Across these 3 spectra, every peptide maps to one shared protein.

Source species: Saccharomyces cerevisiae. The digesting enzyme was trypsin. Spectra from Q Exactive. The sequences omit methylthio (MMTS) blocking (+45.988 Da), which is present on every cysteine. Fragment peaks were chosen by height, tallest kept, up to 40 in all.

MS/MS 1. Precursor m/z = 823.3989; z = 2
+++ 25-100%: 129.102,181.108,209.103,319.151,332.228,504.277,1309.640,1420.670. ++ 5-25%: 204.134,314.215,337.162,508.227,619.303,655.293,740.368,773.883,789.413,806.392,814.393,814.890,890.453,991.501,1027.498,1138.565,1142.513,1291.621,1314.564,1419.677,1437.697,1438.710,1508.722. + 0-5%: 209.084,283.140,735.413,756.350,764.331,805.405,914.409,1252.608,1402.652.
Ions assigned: y2 at 204.134; y3 at 332.228; y5 at 504.277; y6 at 619.303; y8 at 789.413; y9 at 890.453; y10 at 991.501; y11 at 1138.565; y12 at 1252.608; y13 at 1309.640; y14 at 1437.697; y15 at 1508.722; b2 at 209.103; b3 at 337.162; b5 at 508.227; b6 at 655.293; b7 at 756.350; b9 at 914.409; b10 at 1027.498; b11 at 1142.513; b13 at 1314.564; y1-H2O at 129.102; y3-H2O at 314.215; y13-H2O at 1291.621; y14-H2O at 1419.677; y14-NH3 at 1420.670; b3-H2O at 319.151; a2 at 181.108; prec-H2O^2+ at 814.393; prec-NH3^2+ at 814.890; y14 M+1 at 1438.710
Plausible peptides:
* HAQGNFTTGIDGDKGK - 0.99

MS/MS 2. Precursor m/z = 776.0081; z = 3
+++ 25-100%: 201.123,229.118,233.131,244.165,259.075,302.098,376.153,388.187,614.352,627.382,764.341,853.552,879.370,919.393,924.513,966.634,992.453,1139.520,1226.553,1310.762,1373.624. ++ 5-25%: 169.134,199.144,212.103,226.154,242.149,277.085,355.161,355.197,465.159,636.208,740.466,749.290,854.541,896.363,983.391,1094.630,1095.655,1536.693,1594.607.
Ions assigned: y2 at 244.165; y6 at 764.341; y7 at 879.370; y8 at 992.453; y9 at 1139.520; y10 at 1226.553; y11 at 1373.624; y12 at 1536.693; y15^2+ at 919.393; b2 at 229.118; b3 at 376.153; y2-H2O at 226.154; y3-H2O at 355.197; y4-H2O^2+ at 242.149; a2 at 201.123; int. EM(ox)-H2O at 259.075; int. EM(ox) at 277.085; int. GDE at 302.098; int. GDEY at 465.159
Plausible peptides:
* VEM(ox)IGDEYFSFLDNCKEPK - 0.99

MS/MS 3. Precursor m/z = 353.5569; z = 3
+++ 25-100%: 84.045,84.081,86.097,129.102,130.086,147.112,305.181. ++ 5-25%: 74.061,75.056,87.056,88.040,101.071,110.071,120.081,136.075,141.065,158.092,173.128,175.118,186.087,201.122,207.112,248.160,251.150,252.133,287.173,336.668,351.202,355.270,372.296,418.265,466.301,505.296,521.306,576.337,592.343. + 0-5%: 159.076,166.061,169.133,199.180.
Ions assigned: y1 at 147.112; y1^2+ at 74.061; y2 at 248.160; y3 at 305.181; y4 at 418.265; y5 at 505.296; y6 at 576.337; b3 at 355.270; y1-H2O at 129.102; y1-NH3 at 130.086; y3-H2O at 287.173; y4-NH3^2+ at 201.122; b3-H2O^2+ at 169.133; b4-NH3 at 466.301; int. AS-H2O at 141.065; int. AS at 159.076; Imm-Q-NH3 at 84.045; Imm-K-NH3 at 84.081; Imm-L/I at 86.097; Imm-Q at 101.071
Plausible peptides:
* KLIQASIGTK - 0.99

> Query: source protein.
T-complex protein 1 subunit gamma (CCT3, P39077).

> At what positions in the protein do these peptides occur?
KLIQASIGTK (153-162), VEMIGDEYFSFLDNCKEPK (357-375), HAQGNFTTGIDGDKGK (475-490).

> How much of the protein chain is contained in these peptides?
They cover 45 of 534 residues (8%).